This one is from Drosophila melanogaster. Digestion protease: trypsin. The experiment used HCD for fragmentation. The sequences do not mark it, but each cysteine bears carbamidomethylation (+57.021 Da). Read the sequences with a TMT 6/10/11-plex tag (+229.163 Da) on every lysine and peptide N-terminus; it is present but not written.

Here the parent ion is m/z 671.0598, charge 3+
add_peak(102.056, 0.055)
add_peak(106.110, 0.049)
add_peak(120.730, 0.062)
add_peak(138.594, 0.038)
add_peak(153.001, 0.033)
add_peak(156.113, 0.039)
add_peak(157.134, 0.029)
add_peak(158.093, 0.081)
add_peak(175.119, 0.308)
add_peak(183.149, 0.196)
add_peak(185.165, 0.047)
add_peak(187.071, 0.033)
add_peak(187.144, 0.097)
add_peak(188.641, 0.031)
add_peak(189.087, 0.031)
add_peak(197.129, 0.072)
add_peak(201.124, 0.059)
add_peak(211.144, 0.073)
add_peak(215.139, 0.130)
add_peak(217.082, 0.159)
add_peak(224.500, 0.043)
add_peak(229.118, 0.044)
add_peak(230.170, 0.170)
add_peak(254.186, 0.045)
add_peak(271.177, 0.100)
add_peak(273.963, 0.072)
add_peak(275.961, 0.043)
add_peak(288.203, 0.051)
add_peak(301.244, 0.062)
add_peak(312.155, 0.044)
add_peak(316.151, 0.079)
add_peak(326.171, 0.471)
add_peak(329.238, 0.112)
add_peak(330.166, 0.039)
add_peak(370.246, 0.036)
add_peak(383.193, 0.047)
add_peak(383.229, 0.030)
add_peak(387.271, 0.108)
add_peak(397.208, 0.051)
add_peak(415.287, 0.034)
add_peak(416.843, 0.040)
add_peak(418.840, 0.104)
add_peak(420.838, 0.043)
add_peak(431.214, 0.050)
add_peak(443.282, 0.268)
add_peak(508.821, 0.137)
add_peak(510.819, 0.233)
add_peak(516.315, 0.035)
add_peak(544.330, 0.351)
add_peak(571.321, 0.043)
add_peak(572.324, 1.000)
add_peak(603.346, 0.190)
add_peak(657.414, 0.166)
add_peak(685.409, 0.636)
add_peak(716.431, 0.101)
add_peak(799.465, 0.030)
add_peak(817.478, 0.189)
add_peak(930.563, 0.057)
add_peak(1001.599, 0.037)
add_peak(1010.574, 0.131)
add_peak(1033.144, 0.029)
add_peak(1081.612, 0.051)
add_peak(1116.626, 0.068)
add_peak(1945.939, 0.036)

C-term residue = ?
Arginine, written R.

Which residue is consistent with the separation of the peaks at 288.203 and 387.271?
Gap 99.068: valine (V), residue mass 99.068.

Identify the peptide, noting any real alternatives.
VNELPLDALTLSEVLR, probability 0.99

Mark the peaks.
102.06: immonium E | 158.09: y1-NH3 | 175.12: y1 | 183.15: int LP-CO | 187.07: int DA | 187.14: int LT-CO | 189.09: int SE-CO | 197.13: int LT-H2O | 201.12: int LS | 211.14: int LP | 215.14: int LT | 217.08: int SE | 229.12: int LD | 230.17: intact tag | 271.18: y2-NH3 | 288.20: y2 | 301.24: a1 | 312.16: int LSE-H2O | 316.15: int SEV | 326.17: int PLD | 329.24: b1 | 330.17: int LSE | 370.25: y3-NH3 | 387.27: y3 | 397.21: int PLDA | 415.29: a2 | 431.21: int TLSE | 443.28: b2 | 516.32: y4 | 544.33: a3 | 572.32: b3 | 603.35: y5 | 657.41: a4 | 685.41: b4 | 716.43: y6 | 799.47: y7-H2O | 817.48: y7 | 930.56: y8 | 1001.60: y9 | 1010.57: b7 | 1081.61: b8 | 1116.63: y10

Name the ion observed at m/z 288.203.
Ion y2 is the peak at m/z 288.203: the last 2 residues (LR), charge 1+.

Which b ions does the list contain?
b1, b2, b3, b4, b7 and b8.